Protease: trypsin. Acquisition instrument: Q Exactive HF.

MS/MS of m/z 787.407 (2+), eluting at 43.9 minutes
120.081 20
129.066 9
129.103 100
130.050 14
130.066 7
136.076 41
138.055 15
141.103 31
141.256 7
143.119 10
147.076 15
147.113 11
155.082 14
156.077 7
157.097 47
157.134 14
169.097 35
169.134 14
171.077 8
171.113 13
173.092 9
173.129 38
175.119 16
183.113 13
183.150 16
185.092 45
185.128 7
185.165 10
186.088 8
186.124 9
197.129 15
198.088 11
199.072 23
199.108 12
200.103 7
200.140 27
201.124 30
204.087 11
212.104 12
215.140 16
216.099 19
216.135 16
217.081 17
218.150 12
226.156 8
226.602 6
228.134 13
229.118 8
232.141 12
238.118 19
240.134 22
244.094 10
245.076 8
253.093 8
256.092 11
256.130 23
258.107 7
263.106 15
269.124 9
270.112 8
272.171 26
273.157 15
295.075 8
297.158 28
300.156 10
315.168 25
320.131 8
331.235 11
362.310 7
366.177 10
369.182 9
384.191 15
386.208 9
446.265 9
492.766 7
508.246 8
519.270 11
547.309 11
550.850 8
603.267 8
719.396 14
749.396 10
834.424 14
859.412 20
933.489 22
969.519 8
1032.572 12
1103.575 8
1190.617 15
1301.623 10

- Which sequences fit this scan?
  SPAQSAVVDTATDLAK, almost certain, 99%

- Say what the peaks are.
  129.103 → y1-H2O
147.113 → y1
157.097 → a2
185.092 → b2
200.140 → y2-H2O
201.124 → y2-NH3
218.150 → y2
228.134 → a3
238.118 → b3-H2O
256.130 → b3
297.158 → int(PAQ)
300.156 → int(DLA)
331.235 → y3
366.177 → b4-H2O
384.191 → b4
446.265 → y4
547.309 → y5
719.396 → y7
834.424 → y8
933.489 → y9
1032.572 → y10
1190.617 → y12

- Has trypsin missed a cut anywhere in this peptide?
  Zero missed sites.

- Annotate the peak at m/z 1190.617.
  m/z 1190.617 is assigned as y12, that is, the last 12 residues (SAVVDTATDLAK), charge 1+.